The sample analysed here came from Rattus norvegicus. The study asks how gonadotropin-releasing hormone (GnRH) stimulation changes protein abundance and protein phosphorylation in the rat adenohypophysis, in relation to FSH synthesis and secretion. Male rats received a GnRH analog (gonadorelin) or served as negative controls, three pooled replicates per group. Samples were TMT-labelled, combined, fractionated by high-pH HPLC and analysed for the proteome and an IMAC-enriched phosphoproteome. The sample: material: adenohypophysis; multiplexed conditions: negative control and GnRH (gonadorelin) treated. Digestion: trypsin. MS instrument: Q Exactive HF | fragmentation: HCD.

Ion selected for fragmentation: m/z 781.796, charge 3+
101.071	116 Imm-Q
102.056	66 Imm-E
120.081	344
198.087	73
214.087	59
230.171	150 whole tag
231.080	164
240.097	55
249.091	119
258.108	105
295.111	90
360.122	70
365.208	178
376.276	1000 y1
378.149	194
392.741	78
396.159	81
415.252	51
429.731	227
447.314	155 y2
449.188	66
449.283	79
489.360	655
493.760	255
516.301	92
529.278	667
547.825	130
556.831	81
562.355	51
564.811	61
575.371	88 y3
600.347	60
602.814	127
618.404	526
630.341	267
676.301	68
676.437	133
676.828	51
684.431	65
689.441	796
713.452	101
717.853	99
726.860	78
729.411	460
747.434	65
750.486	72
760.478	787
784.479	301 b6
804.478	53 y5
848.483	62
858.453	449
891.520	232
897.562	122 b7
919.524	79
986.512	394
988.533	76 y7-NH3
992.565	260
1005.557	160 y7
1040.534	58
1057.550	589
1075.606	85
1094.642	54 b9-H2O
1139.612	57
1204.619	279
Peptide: [TMT6plex]-VEAALALQSLISNQTQAK[TMT6plex]
Reliability: confident, 98%
Molecular formula: C97[13C]8H181N25[15N]2O32; Explained intensity: 18%